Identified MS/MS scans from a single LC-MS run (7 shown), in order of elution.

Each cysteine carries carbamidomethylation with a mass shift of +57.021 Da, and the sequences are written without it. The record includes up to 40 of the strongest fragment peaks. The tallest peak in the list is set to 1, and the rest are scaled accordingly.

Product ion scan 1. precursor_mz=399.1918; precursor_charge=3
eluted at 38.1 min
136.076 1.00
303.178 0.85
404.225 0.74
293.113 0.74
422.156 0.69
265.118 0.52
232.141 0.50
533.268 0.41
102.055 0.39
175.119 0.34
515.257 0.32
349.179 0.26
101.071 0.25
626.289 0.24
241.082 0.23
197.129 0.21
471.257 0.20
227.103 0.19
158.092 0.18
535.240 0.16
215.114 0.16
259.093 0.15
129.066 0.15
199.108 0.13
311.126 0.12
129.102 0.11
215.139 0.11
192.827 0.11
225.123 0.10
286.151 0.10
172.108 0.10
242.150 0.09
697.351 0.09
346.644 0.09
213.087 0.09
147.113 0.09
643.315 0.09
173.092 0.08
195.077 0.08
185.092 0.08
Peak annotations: 101.07 [Q immonium], 102.06 [E immonium], 129.07 [int(AG)], 136.08 [Y immonium], 158.09 [y1-NH3], 173.09 [int(TA)], 175.12 [y1], 215.11 [y2-NH3], 232.14 [y2], 241.08 [int(EE-H2O)], 242.15 [int(LQ)], 259.09 [int(EE)], 265.12 [a2], 286.15 [y3-NH3], 293.11 [b2], 303.18 [y3], 404.23 [y4], 422.16 [b3], 515.26 [y5-H2O], 533.27 [y5], 535.24 [b4], 643.32 [y6-H2O]
Top candidate: YEELQQ[Deamidated]TAGR
Est. probability: 0.98
Chemical formula: C50H78N14O20 | Intensity explained: 77% | Cleavages seen: 8 of 9 | Neutral mass: 1194.554 Da

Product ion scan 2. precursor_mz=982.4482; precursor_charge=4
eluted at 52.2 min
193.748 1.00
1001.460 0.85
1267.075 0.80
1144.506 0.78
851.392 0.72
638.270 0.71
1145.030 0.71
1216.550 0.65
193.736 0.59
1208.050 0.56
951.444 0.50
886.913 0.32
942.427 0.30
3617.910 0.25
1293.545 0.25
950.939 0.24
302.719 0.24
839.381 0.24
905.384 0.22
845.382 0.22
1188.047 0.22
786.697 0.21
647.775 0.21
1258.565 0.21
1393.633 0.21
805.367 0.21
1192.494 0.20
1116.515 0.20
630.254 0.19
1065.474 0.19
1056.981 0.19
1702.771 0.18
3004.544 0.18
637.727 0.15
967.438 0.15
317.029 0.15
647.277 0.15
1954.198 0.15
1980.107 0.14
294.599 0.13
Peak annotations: 851.39 [y16^2], 886.91 [y17^2], 942.43 [y18-NH3^2], 950.94 [y18^2], 951.44 [y18^2 M+1], 1001.46 [y19^2], 1056.98 [y20-NH3^2], 1065.47 [b9], 1144.51 [y10], 1188.05 [y23^2], 1208.05 [y24-NH3^2], 1216.55 [y24^2], 1258.57 [y25-NH3^2], 1267.08 [y25^2]
Top candidate: [Acetyl]-EQDRAHQTGETVTGSGTQTQAGATQTVEQDSSHQTGR
Est. probability: 0.90
Chemical formula: C154H248N54O67 | Intensity explained: 47% | Cleavages seen: 9 of 36 | Neutral mass: 3925.764 Da

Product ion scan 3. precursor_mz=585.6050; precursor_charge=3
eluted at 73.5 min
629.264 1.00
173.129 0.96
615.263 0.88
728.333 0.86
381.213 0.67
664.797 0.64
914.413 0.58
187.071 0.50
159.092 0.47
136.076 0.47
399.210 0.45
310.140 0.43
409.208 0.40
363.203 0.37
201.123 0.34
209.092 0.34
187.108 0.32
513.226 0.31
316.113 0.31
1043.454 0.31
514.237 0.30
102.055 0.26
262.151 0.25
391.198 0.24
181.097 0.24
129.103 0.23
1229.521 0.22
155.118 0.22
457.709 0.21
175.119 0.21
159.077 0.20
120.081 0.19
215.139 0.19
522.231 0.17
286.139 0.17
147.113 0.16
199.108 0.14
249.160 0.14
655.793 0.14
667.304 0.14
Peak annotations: 102.06 [a1], 159.08 [int(GE-CO)], 159.09 [W immonium], 173.13 [int(TV-CO)], 175.12 [y1], 187.07 [int(GE)], 199.11 [a2], 201.12 [int(TV)], 209.09 [b2-H2O], 262.15 [y2], 286.14 [int(VGE)], 310.14 [b3-H2O], 316.11 [int(GEE)], 399.21 [y3], 409.21 [b4-H2O], 457.71 [y7^2], 513.23 [y8-H2O^2], 514.24 [y4], 522.23 [y8^2], 615.26 [y10^2], 629.26 [y5], 655.79 [y11-H2O^2], 664.80 [y11^2], 728.33 [y6], 914.41 [y7], 1043.45 [y8], 1229.52 [y10]
Top candidate: Q[Deamidated]PTVVGEEWVDDHSR
Est. probability: 0.99
Chemical formula: C75H111N21O28 | Intensity explained: 76% | Cleavages seen: 10 of 14 | Neutral mass: 1753.793 Da

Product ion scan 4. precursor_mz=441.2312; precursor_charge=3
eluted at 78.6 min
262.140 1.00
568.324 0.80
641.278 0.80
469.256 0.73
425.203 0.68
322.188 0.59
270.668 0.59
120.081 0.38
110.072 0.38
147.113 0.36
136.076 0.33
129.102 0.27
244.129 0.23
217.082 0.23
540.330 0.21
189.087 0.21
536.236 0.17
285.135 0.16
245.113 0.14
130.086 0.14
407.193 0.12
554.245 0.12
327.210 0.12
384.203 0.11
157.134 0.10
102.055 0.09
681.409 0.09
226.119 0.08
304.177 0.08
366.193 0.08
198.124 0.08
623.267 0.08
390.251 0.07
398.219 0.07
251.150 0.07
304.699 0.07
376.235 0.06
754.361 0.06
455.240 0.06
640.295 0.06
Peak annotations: 102.06 [E immonium], 110.07 [H immonium], 120.08 [F immonium], 129.10 [y1-H2O], 130.09 [y1-NH3], 136.08 [Y immonium], 147.11 [y1], 157.13 [a2], 189.09 [int(SE-CO)], 217.08 [int(SE)], 244.13 [y2-H2O], 245.11 [y2-NH3], 251.15 [int(LH)], 262.14 [y2], 285.14 [int(HF)], 304.18 [b3-H2O], 322.19 [b3], 384.20 [int(HFV)], 398.22 [int(LHF)], 407.19 [y3-H2O], 425.20 [y3], 469.26 [b4], 536.24 [y4-H2O], 540.33 [a5], 554.25 [y4], 568.32 [b5], 623.27 [y5-H2O], 641.28 [y5], 681.41 [b6], 754.36 [y6]
Top candidate: ALHFVISEYN[Deamidated]K
Est. probability: 0.99
Chemical formula: C62H92N14O18 | Intensity explained: 87% | Cleavages seen: 8 of 10 | Neutral mass: 1320.672 Da

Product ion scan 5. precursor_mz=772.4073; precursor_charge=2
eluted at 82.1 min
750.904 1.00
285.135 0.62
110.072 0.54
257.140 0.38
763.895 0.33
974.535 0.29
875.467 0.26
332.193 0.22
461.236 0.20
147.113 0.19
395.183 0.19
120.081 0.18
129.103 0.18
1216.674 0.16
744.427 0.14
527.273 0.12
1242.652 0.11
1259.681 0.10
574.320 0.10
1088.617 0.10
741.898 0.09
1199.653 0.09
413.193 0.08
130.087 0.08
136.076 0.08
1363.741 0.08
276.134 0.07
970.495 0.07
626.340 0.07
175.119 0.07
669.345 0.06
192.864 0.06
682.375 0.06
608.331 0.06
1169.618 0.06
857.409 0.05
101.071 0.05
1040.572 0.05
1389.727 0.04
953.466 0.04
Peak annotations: 101.07 [Q immonium], 110.07 [H immonium], 120.08 [F immonium], 129.10 [y1-H2O], 130.09 [y1-NH3], 147.11 [y1], 257.14 [a2], 276.13 [int(FQ)], 285.14 [b2], 332.19 [y3], 395.18 [b3-H2O], 413.19 [b3], 461.24 [y4], 574.32 [y5], 669.35 [b5], 744.43 [y7], 763.90 [precursor-NH3^2], 857.41 [b7], 875.47 [y8], 953.47 [b8-NH3], 970.50 [b8], 974.54 [y9], 1242.65 [y11-NH3], 1259.68 [y11], 1389.73 [y12-NH3]
Top candidate: HFQR[Deamidated]VMGLIEGQK
Est. probability: 0.90
Alternatives: HFQ[Deamidated]RVMGLIEGQK (confidence 0.10)
The peaks do not settle the modification site.
Chemical formula: C68H110N20O19S | Intensity explained: 69% | Cleavages seen: 10 of 12 | Neutral mass: 1542.800 Da

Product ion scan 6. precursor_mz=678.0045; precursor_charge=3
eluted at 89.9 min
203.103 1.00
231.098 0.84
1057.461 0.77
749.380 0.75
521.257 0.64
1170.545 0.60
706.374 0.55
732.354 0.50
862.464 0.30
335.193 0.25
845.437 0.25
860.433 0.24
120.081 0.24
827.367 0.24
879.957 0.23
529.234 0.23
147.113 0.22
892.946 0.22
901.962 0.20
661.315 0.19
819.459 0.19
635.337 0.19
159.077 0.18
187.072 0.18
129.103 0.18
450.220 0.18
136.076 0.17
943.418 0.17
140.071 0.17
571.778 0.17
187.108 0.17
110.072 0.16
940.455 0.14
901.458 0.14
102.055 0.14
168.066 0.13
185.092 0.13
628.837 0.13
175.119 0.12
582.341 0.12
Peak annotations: 102.06 [E immonium], 110.07 [H immonium], 120.08 [F immonium], 129.10 [y1-H2O], 147.11 [y1], 159.08 [int(DA-CO)], 187.07 [int(DA)], 203.10 [a2], 231.10 [b2], 335.19 [y3], 450.22 [y4], 521.26 [y5], 529.23 [b9^2], 661.32 [y6-NH3], 732.35 [y7-NH3], 749.38 [y7], 845.44 [y8-NH3], 862.46 [y8], 892.95 [y16-NH3^2], 901.46 [y16^2], 901.96 [y16^2 M+1], 943.42 [b8], 1057.46 [b9], 1170.55 [b10]
Top candidate: TELDAHFENLLAR[Deamidated]ADSTK
Est. probability: 0.99
Chemical formula: C87H138N24O32 | Intensity explained: 73% | Cleavages seen: 9 of 17 | Neutral mass: 2030.992 Da

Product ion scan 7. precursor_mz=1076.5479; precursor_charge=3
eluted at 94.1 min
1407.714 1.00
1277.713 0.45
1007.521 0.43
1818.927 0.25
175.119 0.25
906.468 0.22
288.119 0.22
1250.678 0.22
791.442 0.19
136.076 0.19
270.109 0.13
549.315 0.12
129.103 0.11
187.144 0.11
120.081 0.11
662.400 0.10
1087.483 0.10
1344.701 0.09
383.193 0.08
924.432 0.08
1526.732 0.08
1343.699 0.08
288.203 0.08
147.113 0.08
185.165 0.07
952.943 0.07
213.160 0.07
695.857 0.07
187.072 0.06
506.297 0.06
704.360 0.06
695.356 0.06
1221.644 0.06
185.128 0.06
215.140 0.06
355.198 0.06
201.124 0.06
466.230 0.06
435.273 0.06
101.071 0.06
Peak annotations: 101.07 [Q immonium], 120.08 [F immonium], 136.08 [Y immonium], 175.12 [y1], 187.07 [int(DA)], 187.14 [int(TL-CO)], 215.14 [int(TL)], 270.11 [int(ADT-H2O)], 288.12 [int(ADT)], 288.20 [y2], 435.27 [y3], 549.32 [y4], 662.40 [y5], 695.36 [y12-H2O^2], 695.86 [y12-H2O^2 M+1], 704.36 [y12^2], 791.44 [y6], 906.47 [y7], 1007.52 [y8], 1221.64 [y10], 1407.71 [y12]
Top candidate: KDVDAAYM[Oxidation]NKVELQAKADTLTDEINFLR
Est. probability: 0.90
Chemical formula: C140H227N37O48S | Intensity explained: 63% | Cleavages seen: 10 of 27 | Neutral mass: 3226.622 Da

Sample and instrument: Taxonomy: Homo sapiens. Sample details: material: saliva; clinical group: healthy; fraction: 6. The protein sample was treated with trypsin for digestion. Ion dissociation was performed by HCD.